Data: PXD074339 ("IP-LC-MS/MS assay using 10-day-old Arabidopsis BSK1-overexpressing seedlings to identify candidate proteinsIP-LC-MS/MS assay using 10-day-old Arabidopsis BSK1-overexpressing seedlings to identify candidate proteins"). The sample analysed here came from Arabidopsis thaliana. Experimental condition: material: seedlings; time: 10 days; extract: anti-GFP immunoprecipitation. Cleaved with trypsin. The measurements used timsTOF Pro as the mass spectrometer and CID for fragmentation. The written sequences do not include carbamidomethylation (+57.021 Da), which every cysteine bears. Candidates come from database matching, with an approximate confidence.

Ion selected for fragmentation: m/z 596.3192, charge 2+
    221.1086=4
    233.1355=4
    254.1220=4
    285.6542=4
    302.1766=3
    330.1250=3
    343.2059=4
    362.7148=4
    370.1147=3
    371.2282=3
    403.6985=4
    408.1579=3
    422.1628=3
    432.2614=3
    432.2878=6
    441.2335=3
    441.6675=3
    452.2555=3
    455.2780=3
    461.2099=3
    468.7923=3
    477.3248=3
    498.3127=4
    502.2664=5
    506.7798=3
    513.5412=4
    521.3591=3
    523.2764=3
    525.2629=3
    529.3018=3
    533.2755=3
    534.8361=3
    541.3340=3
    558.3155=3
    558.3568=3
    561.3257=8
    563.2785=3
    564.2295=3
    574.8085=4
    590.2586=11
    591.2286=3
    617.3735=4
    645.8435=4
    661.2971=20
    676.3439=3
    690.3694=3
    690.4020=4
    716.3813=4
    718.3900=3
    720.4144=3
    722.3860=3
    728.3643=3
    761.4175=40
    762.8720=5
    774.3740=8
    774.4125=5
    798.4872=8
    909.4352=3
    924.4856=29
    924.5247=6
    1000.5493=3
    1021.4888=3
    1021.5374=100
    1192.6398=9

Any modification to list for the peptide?
No modification to report.

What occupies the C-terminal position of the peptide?
K (lysine).

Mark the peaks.
y4+ (432.2878), y5+ (561.3257), y6+ (690.3694), y7+ (761.4175), y8+ (924.4856), y9+ (1021.5374), b5+ (502.2664), internal PYAE (461.2099)

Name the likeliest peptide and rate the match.
1. GLPYAEEAITK, 99%

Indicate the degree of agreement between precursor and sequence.
By calculation the m/z is 596.3164, which means an error of +4.6 ppm.

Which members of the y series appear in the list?
y4, y5, y6, y7, y8 and y9.

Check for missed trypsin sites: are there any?
No site was missed.

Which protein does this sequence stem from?
ATP sulfurylase 4, chloroplastic (APS4, Q9S7D8), residues 193 to 203; the same sequence is also encoded elsewhere (other genes: 2).